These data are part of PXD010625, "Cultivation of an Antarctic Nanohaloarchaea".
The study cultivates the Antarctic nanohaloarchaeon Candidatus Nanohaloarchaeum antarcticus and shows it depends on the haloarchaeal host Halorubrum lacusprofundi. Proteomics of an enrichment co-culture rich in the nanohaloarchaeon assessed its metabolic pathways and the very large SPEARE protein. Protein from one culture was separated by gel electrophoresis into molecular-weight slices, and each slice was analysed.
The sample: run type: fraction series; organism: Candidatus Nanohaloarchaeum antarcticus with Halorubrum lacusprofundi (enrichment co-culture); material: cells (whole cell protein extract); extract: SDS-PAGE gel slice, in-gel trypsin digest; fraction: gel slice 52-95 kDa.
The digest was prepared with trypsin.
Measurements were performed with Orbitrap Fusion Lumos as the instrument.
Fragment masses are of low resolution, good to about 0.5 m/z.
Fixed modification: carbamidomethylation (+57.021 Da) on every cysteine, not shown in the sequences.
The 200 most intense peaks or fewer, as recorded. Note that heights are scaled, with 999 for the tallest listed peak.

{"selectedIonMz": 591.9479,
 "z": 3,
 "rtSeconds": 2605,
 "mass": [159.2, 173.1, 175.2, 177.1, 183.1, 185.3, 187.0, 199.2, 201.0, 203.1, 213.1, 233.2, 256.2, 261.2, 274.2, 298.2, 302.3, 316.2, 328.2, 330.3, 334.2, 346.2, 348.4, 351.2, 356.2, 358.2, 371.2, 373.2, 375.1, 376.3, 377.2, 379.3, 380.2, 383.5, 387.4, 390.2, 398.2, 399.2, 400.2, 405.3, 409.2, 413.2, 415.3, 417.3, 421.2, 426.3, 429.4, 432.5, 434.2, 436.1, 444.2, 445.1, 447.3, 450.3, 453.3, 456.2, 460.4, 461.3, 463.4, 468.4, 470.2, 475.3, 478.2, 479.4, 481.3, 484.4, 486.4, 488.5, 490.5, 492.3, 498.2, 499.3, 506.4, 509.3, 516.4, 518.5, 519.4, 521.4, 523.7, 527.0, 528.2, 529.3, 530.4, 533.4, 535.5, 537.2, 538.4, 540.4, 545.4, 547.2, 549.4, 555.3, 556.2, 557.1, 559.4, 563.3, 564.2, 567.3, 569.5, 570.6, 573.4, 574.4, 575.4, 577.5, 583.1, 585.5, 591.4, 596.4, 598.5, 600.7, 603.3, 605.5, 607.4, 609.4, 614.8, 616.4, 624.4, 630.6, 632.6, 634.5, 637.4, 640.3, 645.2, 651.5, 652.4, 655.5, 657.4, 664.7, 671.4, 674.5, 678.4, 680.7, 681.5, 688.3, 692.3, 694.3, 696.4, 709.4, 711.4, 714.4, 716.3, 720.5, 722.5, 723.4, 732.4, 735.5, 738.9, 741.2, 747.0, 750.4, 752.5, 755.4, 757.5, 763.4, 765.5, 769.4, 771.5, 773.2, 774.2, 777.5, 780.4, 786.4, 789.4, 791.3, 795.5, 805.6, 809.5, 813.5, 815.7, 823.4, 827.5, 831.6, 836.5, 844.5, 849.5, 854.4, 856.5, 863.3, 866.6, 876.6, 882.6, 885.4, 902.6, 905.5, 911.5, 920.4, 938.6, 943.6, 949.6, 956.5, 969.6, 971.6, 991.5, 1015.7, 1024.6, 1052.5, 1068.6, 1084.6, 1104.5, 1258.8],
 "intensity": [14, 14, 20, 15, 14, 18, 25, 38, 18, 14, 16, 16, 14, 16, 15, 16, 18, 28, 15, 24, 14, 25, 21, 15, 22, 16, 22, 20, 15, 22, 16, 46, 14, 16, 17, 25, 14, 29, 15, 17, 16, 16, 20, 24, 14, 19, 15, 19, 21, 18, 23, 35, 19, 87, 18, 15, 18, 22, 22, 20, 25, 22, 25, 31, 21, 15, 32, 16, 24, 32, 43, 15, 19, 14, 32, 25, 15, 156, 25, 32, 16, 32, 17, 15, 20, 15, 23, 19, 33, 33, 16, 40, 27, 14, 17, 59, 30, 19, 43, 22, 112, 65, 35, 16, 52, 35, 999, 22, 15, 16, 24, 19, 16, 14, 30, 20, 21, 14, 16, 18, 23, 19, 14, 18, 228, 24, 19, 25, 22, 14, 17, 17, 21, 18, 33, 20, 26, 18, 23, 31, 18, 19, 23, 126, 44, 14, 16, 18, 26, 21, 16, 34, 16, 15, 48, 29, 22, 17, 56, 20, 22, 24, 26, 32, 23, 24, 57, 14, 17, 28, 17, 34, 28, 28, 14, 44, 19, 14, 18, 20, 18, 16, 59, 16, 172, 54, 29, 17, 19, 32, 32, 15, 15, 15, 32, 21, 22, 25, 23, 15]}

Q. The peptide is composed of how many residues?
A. The peptide has 17 residues.

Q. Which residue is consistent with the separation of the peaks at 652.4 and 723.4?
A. The separation is 71.0, consistent with alanine (A) at residue mass 71.0.

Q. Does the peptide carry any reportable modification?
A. None to report.

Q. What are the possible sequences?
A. ADETVSFIGMAMAAGFR
Match confidence: 0.99

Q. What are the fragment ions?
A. 652.4 [y6], 911.5 [y9], 521.4 [y5], 723.4 [y7], 450.3 [y4], 920.4 [b9], 379.3 [y3], 732.4 [b7-H2O], 854.4 [y8], 1024.6 [y10], 399.2 [b4-H2O], 316.2 [b3], 187.0 [b2], 603.3 [b6], 750.4 [b7], 175.2 [y1], 432.5 [b8 2+], 456.2 [y9 2+], 380.2 [y3 isotope]